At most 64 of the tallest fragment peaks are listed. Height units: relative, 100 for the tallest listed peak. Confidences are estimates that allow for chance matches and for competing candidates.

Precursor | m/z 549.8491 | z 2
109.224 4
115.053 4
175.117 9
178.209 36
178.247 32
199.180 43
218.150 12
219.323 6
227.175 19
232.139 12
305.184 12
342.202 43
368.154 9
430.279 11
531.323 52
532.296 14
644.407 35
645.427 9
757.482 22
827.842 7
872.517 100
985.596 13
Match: LLDLLTVVGR (confidence 99%)
Mods: none
Elemental formula: C50H91N13O14
Precursor mass error: +2.5 ppm
Intensity explained: 71%
From protein: Uncharacterized protein (I4F81_012464, A0ACC3CIG3)
Position in protein: 231-240
Residues whose order the peaks leave open: none
What each peak is: [(175.117, "y1+"), (199.180, "a2+"), (227.175, "b2+"), (232.139, "y2+"), (342.202, "b3+"), (430.279, "y4+"), (531.323, "y5+"), (644.407, "y6+"), (757.482, "y7+"), (872.517, "y8+"), (985.596, "y9+")]

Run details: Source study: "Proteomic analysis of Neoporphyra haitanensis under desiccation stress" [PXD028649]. Species of origin: Pyropia haitanensis. Sample details: material: thalli; treatment: hydrated (control). Proteolysis: trypsin. Acquired on Orbitrap Fusion Lumos with HCD.